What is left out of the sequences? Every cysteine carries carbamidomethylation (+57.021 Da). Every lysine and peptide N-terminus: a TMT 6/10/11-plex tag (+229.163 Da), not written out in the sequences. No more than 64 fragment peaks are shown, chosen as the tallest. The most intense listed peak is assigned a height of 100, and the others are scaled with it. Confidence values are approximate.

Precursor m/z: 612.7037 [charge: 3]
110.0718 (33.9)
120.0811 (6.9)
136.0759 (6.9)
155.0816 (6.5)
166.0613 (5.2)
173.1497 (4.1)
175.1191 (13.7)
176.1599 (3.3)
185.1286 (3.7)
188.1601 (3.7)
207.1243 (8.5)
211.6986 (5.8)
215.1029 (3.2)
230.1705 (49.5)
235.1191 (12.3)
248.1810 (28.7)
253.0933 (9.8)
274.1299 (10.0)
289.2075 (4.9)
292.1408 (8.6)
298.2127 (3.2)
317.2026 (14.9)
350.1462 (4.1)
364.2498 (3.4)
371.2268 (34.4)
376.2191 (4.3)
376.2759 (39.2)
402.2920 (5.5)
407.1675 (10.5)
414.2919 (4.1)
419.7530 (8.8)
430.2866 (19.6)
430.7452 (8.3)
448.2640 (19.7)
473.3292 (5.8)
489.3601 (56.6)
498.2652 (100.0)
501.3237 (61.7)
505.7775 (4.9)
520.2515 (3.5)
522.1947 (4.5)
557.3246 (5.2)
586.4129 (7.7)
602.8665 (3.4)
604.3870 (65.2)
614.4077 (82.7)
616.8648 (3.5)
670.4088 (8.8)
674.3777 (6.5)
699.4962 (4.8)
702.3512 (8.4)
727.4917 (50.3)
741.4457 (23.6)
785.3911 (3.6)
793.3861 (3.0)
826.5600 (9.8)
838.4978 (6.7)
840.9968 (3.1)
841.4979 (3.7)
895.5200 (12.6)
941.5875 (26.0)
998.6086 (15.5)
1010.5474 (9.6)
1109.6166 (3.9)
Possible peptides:
* SLALLVDGPHDLK [99%]
Modifications: only the fixed ones | Calculated monoisotopic mass: 1835.0922 Da | Mass error: -1.6 ppm | Bond coverage: 12 of 12 | Order not shown by the fragments: none
Fragment annotation:
y1: 376.2759
y2: 489.3601
y3: 604.3870
y4: 741.4457
y4^2+: 371.2268
y5: 838.4978
y5^2+: 419.7530
y6: 895.5200
y6^2+: 448.2640
y7: 1010.5474
y7^2+: 505.7775
y8: 1109.6166
b1: 317.2026
b2: 430.2866
b3: 501.3237
b4: 614.4077
b5: 727.4917
b6: 826.5600
b7: 941.5875
b8: 998.6086
b10^2+: 616.8648
b11^2+: 674.3777
a1: 289.2075
a2: 402.2920
a3: 473.3292
a4: 586.4129
a5: 699.4962
int(GP): 155.0816
int(LA): 185.1286
int(PH-28): 207.1243
int(VD): 215.1029
int(PH): 235.1191
int(HD): 253.0933
int(GPH): 292.1408
int(LAL): 298.2127
int(PHD): 350.1462
int(DGPH): 407.1675
imm. H: 110.0718
intact tag: 230.1705

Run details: Biological source: Synechococcus elongatus PCC 7942 = FACHB-805. Conditions of this sample: strain: PCC 7942; method: TMT labelling, nanoLC-MS/MS Q Exactive HF-X, HCD DDA; mixed conditions: uninduced, 2 h induced, 4 h induced degron system (3 replicates each). Digestion was done with trypsin.